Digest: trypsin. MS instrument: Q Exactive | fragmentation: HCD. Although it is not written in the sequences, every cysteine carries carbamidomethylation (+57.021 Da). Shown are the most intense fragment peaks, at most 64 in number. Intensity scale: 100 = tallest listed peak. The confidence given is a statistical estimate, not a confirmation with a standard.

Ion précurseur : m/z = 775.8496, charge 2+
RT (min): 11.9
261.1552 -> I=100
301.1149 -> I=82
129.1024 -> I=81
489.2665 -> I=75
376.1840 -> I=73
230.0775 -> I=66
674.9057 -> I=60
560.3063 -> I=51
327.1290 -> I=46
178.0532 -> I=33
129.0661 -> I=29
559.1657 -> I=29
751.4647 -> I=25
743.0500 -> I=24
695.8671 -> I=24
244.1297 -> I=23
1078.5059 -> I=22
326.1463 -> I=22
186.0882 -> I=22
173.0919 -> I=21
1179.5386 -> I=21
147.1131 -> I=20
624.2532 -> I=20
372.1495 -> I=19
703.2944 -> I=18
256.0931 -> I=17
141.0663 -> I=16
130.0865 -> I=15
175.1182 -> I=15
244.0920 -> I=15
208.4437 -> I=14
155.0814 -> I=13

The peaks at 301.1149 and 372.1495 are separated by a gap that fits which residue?
Gap 71.0346: alanine (A), residue mass 71.0371.

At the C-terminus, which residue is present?
K, lysine.

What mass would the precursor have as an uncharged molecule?
The neutral mass is 1549.685 Da, from (m/z − 1.00728) × 2.

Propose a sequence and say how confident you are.
AGGDATDSSQTALDNK
Estimated confidence: 0.99

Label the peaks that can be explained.
y1 at 147.1131; y2 at 261.1552; y3 at 376.1840; y4 at 489.2665; y5 at 560.3063; y10 at 1078.5059; y11 at 1179.5386; b2 at 129.0661; b3 at 186.0882; b4 at 301.1149; b5 at 372.1495; y1-18 at 129.1024; y1-17 at 130.0865; y2-17 at 244.1297; int. AT-18 at 155.0814; int. AT at 173.0919; int. DN at 230.0775; int. GDA at 244.0920

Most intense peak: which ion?
m/z 261.1552 is assigned as y2, that is, the last 2 residues (NK), charge 1+.

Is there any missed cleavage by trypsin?
Count: 0.

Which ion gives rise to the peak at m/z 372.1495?
Peak at m/z 372.1495, assigned b5: the first 5 residues (AGGDA), charge 1+.